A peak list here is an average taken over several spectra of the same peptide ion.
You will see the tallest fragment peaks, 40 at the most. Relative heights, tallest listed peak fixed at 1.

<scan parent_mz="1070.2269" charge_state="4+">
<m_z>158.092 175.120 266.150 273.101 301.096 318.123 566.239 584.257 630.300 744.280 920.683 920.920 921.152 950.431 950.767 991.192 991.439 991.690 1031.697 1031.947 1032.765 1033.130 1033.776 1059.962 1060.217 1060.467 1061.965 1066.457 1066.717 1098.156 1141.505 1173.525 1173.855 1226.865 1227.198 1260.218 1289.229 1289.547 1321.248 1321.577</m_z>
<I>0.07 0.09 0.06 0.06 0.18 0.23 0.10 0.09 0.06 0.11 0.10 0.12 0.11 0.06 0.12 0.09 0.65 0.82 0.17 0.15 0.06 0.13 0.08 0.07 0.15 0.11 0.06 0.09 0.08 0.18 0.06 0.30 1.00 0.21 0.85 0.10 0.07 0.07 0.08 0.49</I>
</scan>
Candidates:
- RC[Carbamidomethyl]PSVC[Carbamidomethyl]PEPVSC[Carbamidomethyl]PSTSC[Carbamidomethyl]RPLSC[Carbamidomethyl]SPGSSASAIC[Carbamidomethyl]RPTC[Carbamidomethyl]PR, weak, 60%
Interpreted peaks: y1-NH3 158.092 | y1 175.120 | y5 630.300 | y26+++ 950.431 | y26+++ isotope 950.767 | y36++++ 991.192 | y30+++ 1098.156 | y32+++ 1173.525 | y32+++ isotope 1173.855 | y33+++ 1226.865 | y33+++ isotope 1227.198 | y36+++ 1321.248

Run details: The sample analysed here came from Escherichia coli. The fragments were produced by HCD.